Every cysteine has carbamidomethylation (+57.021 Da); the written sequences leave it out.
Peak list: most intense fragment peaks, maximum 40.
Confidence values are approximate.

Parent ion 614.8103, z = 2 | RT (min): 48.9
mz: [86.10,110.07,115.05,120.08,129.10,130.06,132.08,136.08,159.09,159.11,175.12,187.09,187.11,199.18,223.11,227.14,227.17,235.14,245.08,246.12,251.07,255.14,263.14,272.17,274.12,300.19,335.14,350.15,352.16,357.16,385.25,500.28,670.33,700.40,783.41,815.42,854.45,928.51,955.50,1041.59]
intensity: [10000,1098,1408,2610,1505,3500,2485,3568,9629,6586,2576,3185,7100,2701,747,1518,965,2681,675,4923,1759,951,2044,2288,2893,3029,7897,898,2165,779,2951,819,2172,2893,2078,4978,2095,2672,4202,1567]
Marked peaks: [(175.12, "y1 +R"), (670.33, "y5"), (783.41, "y6 +L"), (854.45, "y7 +A"), (955.50, "y8 +T"), (274.12, "b2 +SW"), (357.16, "b3-H2O"), (246.12, "a2"), (86.10, "imm(L/I)"), (120.08, "imm(F)"), (136.08, "imm(Y)"), (159.09, "imm(W)")]
Sequence: SWTALNAYFR
Match confidence: 99%
Modifications: none
Calculated monoisotopic mass: 1227.6037 Da
Mass error: +1.9 ppm
Intensity explained: 39%
Termini: one end was not made by the enzyme
Order not fixed by the main ion series: S1-W2, N6-F9

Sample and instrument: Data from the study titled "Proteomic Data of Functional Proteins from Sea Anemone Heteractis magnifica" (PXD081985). Sample conditions: organism: Heteractis magnifica; material: tentacle tissue. The proteins underwent trypsin digestion. Instrument: Q Exactive (fragmentation by HCD).